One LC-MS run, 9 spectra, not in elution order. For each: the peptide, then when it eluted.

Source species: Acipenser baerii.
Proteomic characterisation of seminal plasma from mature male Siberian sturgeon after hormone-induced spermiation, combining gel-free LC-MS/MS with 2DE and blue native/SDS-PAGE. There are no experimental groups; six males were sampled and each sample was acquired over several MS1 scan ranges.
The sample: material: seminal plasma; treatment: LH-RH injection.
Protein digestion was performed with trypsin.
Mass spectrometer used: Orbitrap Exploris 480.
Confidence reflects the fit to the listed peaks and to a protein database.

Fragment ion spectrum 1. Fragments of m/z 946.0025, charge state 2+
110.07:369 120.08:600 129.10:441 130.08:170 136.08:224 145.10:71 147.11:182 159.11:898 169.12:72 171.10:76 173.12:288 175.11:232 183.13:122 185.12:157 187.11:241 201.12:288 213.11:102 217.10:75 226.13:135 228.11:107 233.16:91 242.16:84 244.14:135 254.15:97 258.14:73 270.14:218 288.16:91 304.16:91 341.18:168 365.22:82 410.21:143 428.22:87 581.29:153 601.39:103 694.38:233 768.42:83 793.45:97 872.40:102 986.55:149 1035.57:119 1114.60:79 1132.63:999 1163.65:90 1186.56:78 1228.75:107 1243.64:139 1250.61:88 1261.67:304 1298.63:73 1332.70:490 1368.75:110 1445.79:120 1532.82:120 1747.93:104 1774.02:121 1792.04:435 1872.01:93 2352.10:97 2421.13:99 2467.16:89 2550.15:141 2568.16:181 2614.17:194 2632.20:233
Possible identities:
  SLSASLAEPELVLTDFAK (prob. 0.99)
Peak assignments:
y1 147.11
y3 365.22
y5 581.29
y6 694.38
y7 793.45
y9 1035.57
y10 1132.63
y11 1261.67
y12 1332.70
y13 1445.79
y14 1532.82
y10-H2O 1114.60
y11-H2O 1243.64
b3-H2O 270.14
b4-H2O 341.18
b5-H2O 428.22
imm. F 120.08
Eluted at 84.3 min

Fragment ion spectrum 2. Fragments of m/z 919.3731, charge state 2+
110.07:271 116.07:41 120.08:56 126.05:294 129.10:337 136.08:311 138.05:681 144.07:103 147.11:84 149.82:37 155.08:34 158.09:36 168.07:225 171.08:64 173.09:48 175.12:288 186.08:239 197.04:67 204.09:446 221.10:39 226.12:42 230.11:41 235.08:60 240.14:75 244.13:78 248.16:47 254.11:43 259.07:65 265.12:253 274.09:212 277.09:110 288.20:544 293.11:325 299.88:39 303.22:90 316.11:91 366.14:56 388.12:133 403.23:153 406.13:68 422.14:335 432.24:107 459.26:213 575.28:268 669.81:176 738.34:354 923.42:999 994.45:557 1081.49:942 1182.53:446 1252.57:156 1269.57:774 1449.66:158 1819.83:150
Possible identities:
  YEEM[Oxidation]STSAGQYGDDLR (prob. 0.90)
Peak assignments:
y1 175.12
y2 288.20
y3 403.23
y5 575.28
y6 738.34
y8 923.42
y9 994.45
y10 1081.49
y11 1182.53
y12 1269.57
b2 293.11
y1-NH3 158.09
a2 265.12
int. EM[Oxidation]-H2O 259.07
int. EM[Oxidation] 277.09
int. EEM[Oxidation]-H2O 388.12
int. EEM[Oxidation] 406.13
imm. Y 136.08
Eluted at 19.0 min

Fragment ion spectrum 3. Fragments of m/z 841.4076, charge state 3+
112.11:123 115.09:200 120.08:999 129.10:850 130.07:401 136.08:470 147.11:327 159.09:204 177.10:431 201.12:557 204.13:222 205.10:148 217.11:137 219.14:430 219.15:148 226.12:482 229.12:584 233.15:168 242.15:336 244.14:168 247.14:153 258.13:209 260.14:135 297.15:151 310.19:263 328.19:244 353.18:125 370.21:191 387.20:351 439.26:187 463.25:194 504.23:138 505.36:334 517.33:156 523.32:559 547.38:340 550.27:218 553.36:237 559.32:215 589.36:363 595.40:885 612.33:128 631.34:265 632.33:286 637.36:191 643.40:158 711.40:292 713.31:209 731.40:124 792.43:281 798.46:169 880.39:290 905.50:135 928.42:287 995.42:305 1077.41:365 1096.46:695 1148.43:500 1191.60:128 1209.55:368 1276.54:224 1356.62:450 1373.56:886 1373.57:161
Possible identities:
  LQQLEVPVLEPQAC[Methylthio]SQYYPDR (prob. 0.99)
Peak assignments:
y3 387.20
y4 550.27
y5 713.31
y7 928.42
y8 1077.41
y9 1148.43
y11 1373.56
b2 242.15
b3 370.21
b5 612.33
b6 711.40
b3-NH3 353.18
int. PQA 297.15
int. LEVP 439.26
imm. Y 136.08
Eluted at 74.4 min

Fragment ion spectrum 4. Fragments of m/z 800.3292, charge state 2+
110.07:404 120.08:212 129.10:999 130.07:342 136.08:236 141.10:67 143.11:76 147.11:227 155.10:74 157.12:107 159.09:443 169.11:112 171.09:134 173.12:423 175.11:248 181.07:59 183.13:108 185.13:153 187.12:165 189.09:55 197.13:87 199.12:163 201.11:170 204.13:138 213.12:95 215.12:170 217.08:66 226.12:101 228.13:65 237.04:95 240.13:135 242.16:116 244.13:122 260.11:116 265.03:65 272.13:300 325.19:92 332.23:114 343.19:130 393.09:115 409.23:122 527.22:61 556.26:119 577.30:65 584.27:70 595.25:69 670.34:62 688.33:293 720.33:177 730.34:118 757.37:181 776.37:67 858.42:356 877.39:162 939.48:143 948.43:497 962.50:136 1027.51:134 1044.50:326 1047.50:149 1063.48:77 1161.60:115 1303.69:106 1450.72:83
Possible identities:
  DC[Methylthio]QYWTSNFPHR (prob. 0.99)
Peak assignments:
y3 409.23
y5 670.34
y6 757.37
y7 858.42
y8 1044.50
b2 265.03
b3 393.09
a2 237.04
imm. H 110.07
imm. F 120.08
imm. Y 136.08
imm. W 159.09
Eluted at 46.0 min

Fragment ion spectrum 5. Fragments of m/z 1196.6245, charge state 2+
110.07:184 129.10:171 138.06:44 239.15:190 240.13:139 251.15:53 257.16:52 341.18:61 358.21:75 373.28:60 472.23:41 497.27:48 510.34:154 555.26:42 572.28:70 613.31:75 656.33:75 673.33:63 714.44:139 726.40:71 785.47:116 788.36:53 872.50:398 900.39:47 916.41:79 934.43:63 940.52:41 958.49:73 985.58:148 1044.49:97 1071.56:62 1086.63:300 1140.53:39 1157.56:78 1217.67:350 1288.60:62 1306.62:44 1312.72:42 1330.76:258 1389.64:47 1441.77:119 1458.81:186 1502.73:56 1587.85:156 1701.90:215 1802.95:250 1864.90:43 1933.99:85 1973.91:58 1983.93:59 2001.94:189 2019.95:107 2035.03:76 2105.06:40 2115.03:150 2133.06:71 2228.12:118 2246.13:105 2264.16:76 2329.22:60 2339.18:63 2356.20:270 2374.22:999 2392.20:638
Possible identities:
  QKTTMTNEQLMTISAGFHLLK (prob. 0.99)
Peak assignments:
y3 373.28
y4 510.34
y6 714.44
y7 785.47
y8 872.50
y9 985.58
y10 1086.63
y11 1217.67
y12 1330.76
y13 1458.81
y14 1587.85
y15 1701.90
y16 1802.95
y17 1933.99
y18 2035.03
y20 2264.16
b2 257.16
b3 358.21
b8 934.43
b11 1306.62
b18 2019.95
b19 2133.06
b20 2246.13
y1-H2O 129.10
y13-NH3 1441.77
y17-H2O++ 958.49
b2-H2O 239.15
b3-NH3 341.18
b5-H2O 572.28
b6-H2O 673.33
b7-NH3 788.36
b8-H2O 916.41
b9-H2O 1044.49
b10-H2O 1157.56
b11-H2O 1288.60
b12-H2O 1389.64
b13-H2O 1502.73
b17-H2O 1864.90
b18-H2O 2001.94
b19-H2O 2115.03
b20-H2O 2228.12
a19 2105.06
int. HL 251.15
imm. H 110.07
Eluted at 56.6 min

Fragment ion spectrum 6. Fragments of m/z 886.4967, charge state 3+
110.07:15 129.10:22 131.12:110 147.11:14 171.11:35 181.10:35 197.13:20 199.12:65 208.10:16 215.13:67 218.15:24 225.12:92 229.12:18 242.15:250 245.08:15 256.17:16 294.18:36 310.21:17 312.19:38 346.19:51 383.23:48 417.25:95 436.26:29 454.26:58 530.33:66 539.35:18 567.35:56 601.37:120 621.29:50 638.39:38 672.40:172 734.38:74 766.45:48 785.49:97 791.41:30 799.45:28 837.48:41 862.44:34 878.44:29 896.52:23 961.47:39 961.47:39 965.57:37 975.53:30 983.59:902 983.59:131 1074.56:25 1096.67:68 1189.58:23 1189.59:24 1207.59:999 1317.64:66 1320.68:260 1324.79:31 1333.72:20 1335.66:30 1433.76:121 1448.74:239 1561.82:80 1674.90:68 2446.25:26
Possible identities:
  IQPGVTHELGSTLDLLPTIAALAQAK (prob. 0.99)
Peak assignments:
y1 147.11
y2 218.15
y4 417.25
y5 530.33
y6 601.37
y7 672.40
y8 785.49
y10 983.59
y11 1096.67
y13 1324.79
b2 242.15
b8 862.44
b9 975.53
b13 1333.72
b14 1448.74
b15 1561.82
b16 1674.90
y1-H2O 129.10
y10-H2O 965.57
b2-NH3 225.12
int. LG 171.11
int. LD 229.12
int. IAA 256.17
int. LPT-H2O 294.18
int. LPT 312.19
int. PTIA 383.23
int. PTIAA 454.26
int. PTIAAL 567.35
imm. H 110.07
Eluted at 84.9 min

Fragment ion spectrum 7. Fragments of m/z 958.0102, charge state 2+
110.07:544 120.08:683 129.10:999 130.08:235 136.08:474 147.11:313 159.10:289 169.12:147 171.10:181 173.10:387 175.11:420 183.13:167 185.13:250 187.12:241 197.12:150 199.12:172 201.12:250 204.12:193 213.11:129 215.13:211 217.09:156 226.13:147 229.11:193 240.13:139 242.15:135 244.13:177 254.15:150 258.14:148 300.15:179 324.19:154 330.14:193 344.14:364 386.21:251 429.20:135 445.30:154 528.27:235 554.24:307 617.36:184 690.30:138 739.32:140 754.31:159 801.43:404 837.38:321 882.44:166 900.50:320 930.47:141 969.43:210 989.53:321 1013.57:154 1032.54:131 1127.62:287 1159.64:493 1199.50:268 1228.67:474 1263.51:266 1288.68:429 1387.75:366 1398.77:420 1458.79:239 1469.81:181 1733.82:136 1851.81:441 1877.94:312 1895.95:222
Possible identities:
  ATVSSAGLTNLVSSQLPNR (prob. 0.99)
Peak assignments:
y3 386.21
y7 801.43
y8 900.50
y9 1013.57
y10 1127.62
y11 1228.67
y13 1398.77
y14 1469.81
b14 1288.68
b3-H2O 254.15
Eluted at 52.5 min

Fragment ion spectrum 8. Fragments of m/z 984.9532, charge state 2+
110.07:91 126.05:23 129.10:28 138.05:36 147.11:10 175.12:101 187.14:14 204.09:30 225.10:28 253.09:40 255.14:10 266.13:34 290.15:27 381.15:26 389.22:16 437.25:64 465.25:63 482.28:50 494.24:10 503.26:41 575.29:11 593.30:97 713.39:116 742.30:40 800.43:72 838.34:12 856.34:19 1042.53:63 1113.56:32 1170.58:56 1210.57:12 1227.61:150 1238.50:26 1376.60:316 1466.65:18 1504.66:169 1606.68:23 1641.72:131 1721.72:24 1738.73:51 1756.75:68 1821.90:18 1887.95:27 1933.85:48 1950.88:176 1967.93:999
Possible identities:
  VLDHQC[Methylthio]GGANQSPINVDR (prob. 0.99)
Peak assignments:
y1 175.12
y2 290.15
y3 389.22
y4 503.26
y6 713.39
y7 800.43
y9 1042.53
y10 1113.56
y11 1170.58
y12 1227.61
y13 1376.60
y14 1504.66
y15 1641.72
y16 1756.75
b4 465.25
b5 593.30
b6 742.30
b8 856.34
b14 1466.65
y16-H2O 1738.73
b5-H2O 575.29
b12-H2O 1238.50
a4 437.25
int. DH-CO 225.10
int. DH 253.09
int. DHQ 381.15
int. LDHQ 494.24
imm. H 110.07
Eluted at 23.8 min

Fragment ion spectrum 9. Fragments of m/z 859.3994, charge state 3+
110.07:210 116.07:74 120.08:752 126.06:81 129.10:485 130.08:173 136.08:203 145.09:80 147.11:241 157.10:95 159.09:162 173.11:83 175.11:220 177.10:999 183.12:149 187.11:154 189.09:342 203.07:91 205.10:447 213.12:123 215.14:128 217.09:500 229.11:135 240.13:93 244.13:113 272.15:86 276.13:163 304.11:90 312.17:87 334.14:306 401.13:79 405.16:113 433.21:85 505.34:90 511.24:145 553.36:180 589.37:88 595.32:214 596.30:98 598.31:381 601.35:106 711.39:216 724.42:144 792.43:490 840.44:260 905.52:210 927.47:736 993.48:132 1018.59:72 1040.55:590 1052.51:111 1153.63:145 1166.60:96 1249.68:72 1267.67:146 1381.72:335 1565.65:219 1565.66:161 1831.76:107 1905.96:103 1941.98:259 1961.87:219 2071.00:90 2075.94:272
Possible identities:
  SESDSESGESTVNNLLSELGTQHR (prob. 0.99)
Peak assignments:
y2 312.17
y5 598.31
y6 711.39
y7 840.44
y8 927.47
y9 1040.55
y10 1153.63
y11 1267.67
y12 1381.72
y18 1941.98
y19 2071.00
b2 217.09
b3 304.11
y11-H2O 1249.68
b4-H2O 401.13
b19-NH3 1961.87
a2 189.09
imm. H 110.07
Eluted at 59.0 min